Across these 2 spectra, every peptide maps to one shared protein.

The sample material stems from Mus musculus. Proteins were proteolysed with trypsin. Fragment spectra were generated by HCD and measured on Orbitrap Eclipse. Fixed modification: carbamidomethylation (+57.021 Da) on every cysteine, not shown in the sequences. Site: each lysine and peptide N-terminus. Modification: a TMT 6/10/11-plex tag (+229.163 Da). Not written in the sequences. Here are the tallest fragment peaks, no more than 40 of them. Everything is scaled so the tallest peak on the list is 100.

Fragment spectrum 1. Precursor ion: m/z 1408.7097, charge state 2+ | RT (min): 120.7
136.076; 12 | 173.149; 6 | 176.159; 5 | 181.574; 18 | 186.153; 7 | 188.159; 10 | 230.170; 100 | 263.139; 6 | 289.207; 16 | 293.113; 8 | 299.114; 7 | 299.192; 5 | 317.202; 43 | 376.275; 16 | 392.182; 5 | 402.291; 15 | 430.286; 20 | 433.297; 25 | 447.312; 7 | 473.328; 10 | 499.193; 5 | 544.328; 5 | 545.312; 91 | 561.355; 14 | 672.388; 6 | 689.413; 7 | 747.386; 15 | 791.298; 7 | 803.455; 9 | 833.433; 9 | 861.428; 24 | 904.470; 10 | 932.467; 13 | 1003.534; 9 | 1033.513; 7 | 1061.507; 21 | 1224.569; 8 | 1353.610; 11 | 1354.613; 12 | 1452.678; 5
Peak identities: {"376.275": "y1 +K", "433.297": "y2 +G", "561.355": "y3 +Q", "689.413": "y4 +Q", "803.455": "y5 +N", "1003.534": "y7 +AE", "317.202": "b1 +S", "430.286": "b2 +L", "545.312": "b3 +D", "747.386": "b4 +W[Oxidation]", "861.428": "b5 +N", "932.467": "b6 +A", "1061.507": "b7 +E", "1224.569": "b8 +Y", "1353.610": "b9 +E", "1452.678": "b10 +V", "544.328": "y3-NH3", "672.388": "y4-NH3", "289.207": "a1", "402.291": "a2", "833.433": "a5", "904.470": "a6", "1033.513": "a7", "263.139": "internal VY", "293.113": "internal EY", "392.182": "internal YEV", "136.076": "Imm-Y", "230.170": "whole tag", "1354.613": "b9 iso1"}
Best candidate: SLDW[Oxidation]NAEYEVYVVAENQQGK
Confidence in the match: strong, 90%
Runners-up: none close

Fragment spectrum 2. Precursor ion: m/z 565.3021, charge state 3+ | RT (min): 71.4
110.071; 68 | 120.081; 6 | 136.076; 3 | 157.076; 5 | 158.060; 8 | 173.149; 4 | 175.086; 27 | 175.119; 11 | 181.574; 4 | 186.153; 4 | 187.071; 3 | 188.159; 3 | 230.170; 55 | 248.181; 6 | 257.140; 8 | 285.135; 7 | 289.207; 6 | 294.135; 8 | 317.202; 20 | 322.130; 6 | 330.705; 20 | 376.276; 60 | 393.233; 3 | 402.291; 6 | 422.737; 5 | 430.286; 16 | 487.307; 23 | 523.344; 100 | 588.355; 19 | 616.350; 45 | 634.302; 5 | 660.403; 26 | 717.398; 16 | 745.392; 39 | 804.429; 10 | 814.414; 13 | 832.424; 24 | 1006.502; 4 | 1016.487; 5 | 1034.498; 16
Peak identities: {"376.276": "y1 +K", "523.344": "y2 +F", "660.403": "y3 +H", "330.705": "y3^2", "317.202": "b1 +S", "430.286": "b2 +L", "487.307": "b3 +G", "616.350": "b4 +E", "745.392": "b5 +E", "832.424": "b6 +S", "1034.498": "b7 +W[Oxidation]", "814.414": "b6-H2O", "1016.487": "b7-H2O", "289.207": "a1", "402.291": "a2", "588.355": "a4", "717.398": "a5", "804.429": "a6", "1006.502": "a7", "187.071": "internal GE", "257.140": "internal HF-CO", "285.135": "internal HF", "110.071": "Imm-H", "120.081": "Imm-F", "230.170": "whole tag"}
Best candidate: SLGEESW[Oxidation]HFK
Confidence in the match: strong, 90%
Runners-up: none close

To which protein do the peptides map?
Neural cell adhesion molecule 1 (Ncam1, P13595).

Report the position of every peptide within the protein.
SLGEESWHFK (540-549), SLDWNAEYEVYVVAENQQGK (663-682).

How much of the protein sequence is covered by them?
3% coverage, from 30 of 1115 residues.